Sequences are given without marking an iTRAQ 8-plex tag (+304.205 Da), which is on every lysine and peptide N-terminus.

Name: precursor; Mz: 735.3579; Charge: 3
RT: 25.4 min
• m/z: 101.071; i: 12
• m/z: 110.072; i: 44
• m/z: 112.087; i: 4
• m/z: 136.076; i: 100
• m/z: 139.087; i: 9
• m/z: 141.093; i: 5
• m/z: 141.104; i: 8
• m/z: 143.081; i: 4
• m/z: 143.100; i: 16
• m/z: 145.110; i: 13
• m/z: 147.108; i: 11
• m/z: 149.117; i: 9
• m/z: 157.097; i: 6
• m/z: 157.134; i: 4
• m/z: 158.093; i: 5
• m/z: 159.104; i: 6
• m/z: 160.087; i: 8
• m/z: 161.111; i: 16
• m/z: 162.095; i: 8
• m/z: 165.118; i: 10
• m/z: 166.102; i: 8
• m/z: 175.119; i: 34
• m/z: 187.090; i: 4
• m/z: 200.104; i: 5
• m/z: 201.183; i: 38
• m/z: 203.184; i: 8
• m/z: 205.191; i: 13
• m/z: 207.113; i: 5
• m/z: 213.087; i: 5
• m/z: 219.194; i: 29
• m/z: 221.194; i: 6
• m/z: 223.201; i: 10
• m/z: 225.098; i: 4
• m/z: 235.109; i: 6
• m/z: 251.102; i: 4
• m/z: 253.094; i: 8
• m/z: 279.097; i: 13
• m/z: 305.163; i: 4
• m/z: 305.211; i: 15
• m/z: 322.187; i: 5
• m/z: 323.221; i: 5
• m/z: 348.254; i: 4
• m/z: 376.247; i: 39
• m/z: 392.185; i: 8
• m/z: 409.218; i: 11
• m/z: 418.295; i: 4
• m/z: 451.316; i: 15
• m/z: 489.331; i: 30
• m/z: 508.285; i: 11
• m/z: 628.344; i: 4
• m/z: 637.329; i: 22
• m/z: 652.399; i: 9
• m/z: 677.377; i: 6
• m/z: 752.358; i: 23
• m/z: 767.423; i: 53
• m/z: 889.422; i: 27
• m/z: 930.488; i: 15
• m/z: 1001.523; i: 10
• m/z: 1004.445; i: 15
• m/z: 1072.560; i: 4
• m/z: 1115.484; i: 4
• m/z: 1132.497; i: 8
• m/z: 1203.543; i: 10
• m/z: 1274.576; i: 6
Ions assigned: 175.119: y1+; 322.187: y2+; 409.218: y3+; 508.285: y4+; 637.329: y5+; 752.358: y6+; 889.422: y7+; 1004.445: y8+; 1132.497: y9+; 1203.543: y10+; 1274.576: y11+; 376.247: b1+; 489.331: b2+; 652.399: b3+; 767.423: b4+; 930.488: b5+; 1001.523: b6+; 1072.560: b7+; 158.093: y1-NH3+; 305.163: y2-NH3+; 1115.484: y9-NH3+; 348.254: a1+; 143.081: int. AA; 200.104: int. AQ; 207.113: int. YA-CO; 225.098: int. DH-CO; 235.109: int. YA; 251.102: int. YD-CO; 253.094: int. DH; 279.097: int. YD; 101.071: Q immonium; 110.072: H immonium; 112.087: R-NH3 immonium; 136.076: Y immonium; 305.211: cleaved tag
Top candidate: ALYDYAAQDHDEVSFR
Estimated confidence: 99%
Close rivals: none in contention
Modified residues: only the fixed ones; Calculated mass: 2203.0489 Da; Precursor error: +1.4 ppm; Residues whose order the peaks leave open: none

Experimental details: Sample species: Acanthochromis polyacanthus. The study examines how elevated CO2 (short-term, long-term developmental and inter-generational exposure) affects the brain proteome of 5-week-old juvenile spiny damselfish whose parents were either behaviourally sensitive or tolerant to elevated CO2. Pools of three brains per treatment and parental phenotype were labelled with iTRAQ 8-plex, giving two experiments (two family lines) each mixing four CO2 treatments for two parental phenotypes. Experimental condition: material: whole brain; time: juvenile, 5 weeks old; extract: protein, tryptic peptides, SCX fractionated; mixed channels: control and elevated CO2 (short-term, long-term, inter-generational) for sensitive and tolerant parental phenotypes. Digestion protease: trypsin. Recorded on Q Exactive HF.